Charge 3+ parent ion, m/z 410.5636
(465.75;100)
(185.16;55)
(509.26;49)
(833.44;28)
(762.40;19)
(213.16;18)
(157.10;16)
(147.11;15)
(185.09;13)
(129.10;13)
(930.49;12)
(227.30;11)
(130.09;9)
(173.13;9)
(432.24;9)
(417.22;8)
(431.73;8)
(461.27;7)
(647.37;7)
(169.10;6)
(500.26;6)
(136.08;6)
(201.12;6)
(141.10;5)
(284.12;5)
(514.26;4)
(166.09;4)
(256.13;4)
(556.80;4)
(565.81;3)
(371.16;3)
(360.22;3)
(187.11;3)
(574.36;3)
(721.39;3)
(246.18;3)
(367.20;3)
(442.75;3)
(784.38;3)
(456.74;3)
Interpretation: VLSPADK[+58.0055]TNVK (confidence 0.75) / other (confidence 0.25)
Observed mass: 1228.669 Da
Fragment matches:
mz,ion
465.75,y8^2
185.16,a2
509.26,y9^2
833.44,y7
762.40,y6
213.16,b2
157.10,internal SP-CO
147.11,y1
185.09,internal SP
129.10,y1-H2O
930.49,y8
130.09,y1-NH3
173.13,internal LS-CO
417.22,y7^2
461.27,y4
647.37,y5
169.10,internal PA
500.26,y9-H2O^2
201.12,internal LS
141.10,internal PA-CO
284.12,internal PAD
256.13,internal SPA
556.80,y10-H2O^2
565.81,y10^2
371.16,internal SPAD
360.22,y3
246.18,y2
456.74,y8-H2O^2

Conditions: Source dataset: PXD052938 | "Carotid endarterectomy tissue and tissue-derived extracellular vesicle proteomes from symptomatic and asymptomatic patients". The sample is from Homo sapiens. Proteolysis was carried out with trypsin. MS instrument: Orbitrap Exploris 480 | fragmentation: HCD.